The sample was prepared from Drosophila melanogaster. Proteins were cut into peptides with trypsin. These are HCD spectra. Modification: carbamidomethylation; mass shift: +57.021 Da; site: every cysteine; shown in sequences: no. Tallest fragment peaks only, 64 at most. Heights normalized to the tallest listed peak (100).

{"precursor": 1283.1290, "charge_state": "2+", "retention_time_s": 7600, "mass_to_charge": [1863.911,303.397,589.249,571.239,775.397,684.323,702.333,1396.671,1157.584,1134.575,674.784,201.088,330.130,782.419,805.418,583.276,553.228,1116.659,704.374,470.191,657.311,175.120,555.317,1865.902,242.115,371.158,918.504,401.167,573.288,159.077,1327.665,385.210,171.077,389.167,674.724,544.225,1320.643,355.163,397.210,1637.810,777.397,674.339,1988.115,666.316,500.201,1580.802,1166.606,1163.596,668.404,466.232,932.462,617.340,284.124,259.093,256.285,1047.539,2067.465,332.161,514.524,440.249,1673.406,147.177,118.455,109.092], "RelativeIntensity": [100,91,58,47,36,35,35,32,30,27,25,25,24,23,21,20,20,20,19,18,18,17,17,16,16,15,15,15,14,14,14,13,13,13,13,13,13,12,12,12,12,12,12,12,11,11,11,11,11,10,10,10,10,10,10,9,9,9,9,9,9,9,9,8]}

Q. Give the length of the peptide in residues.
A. The peptide is 24 residues long.

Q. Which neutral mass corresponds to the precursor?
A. From (m/z − 1.00728) × 2 we get 2564.243 Da.

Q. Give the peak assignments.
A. 175.120 (y1) | 617.340 (y5) | 704.374 (y6) | 805.418 (y7) | 918.504 (y8) | 1047.539 (y9) | 1134.575 (y10) | 1396.671 (y12) | 1580.802 (y14) | 1637.810 (y15) | 1863.911 (y17) | 932.462 (y17^2) | 389.167 (b4) | 589.249 (b6) | 702.333 (b7) | 171.077 (b2-H2O) | 242.115 (b3-H2O) | 371.158 (b4-H2O) | 500.201 (b5-H2O) | 571.239 (b6-H2O) | 684.323 (b7-H2O) | 674.339 (a7) | 159.077 (int SA) | 201.088 (int AE) | 259.093 (int EE) | 284.124 (int PEG) | 330.130 (int AEE) | 355.163 (int PEGA) | 397.210 (int LPEG) | 401.167 (int AEEA) | 583.276 (int PEGAID)

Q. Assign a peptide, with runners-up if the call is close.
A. TSAEEALPEGAIDFSELTSTQNVR (99%)

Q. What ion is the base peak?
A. You are looking at y17 at m/z 1863.911, which corresponds to the last 17 residues (PEGAIDFSELTSTQNVR), charge 1+.

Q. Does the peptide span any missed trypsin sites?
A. The peptide contains none.

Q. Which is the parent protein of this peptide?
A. Luciferin 4-monooxygenase (pdgy, Q9VXZ8), residues 207 to 230.